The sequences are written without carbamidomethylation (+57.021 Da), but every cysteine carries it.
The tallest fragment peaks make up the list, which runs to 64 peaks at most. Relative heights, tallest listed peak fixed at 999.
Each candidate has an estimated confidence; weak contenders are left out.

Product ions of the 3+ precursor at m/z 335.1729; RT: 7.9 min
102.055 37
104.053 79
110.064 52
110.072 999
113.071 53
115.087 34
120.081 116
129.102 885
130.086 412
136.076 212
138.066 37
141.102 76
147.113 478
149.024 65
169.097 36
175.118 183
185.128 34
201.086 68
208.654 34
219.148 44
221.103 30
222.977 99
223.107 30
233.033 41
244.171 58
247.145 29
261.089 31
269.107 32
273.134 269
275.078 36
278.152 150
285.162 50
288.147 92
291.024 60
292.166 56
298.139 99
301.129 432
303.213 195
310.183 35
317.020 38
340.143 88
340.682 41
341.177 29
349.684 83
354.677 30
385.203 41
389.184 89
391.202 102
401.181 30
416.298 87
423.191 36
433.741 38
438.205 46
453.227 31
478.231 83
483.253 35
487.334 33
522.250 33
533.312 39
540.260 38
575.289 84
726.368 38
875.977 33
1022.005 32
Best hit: HYKPAEMK [confident, 99%]
Modified residues: none
Formula: C45H70N12O12S
Error: +1.2 ppm
Explained intensity: 68%
Backbone bonds with an ion: 5 of 7
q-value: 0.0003
Residues whose order the peaks leave open: H1-Y2, A5-E6
Matched peaks:
110.07 immonium H
129.10 y1-H2O
147.11 y1
301.13 b2
130.09 y1-NH3
273.13 a2
136.08 immonium Y
278.15 y2
298.14 internal PAE
288.15 y5 2+
389.18 y3-H2O
575.29 y5
478.23 y4
104.05 immonium M
141.10 internal PA-CO
201.09 internal AE
292.17 internal YK
726.37 b6
102.06 immonium E
169.10 internal PA
261.09 internal EM
354.68 b6-H2O 2+

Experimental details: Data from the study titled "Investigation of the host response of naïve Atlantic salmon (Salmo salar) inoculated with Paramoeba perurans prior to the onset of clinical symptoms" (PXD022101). The specimen is from Salmo salar. The protease used was trypsin. These are HCD spectra acquired on Q Exactive.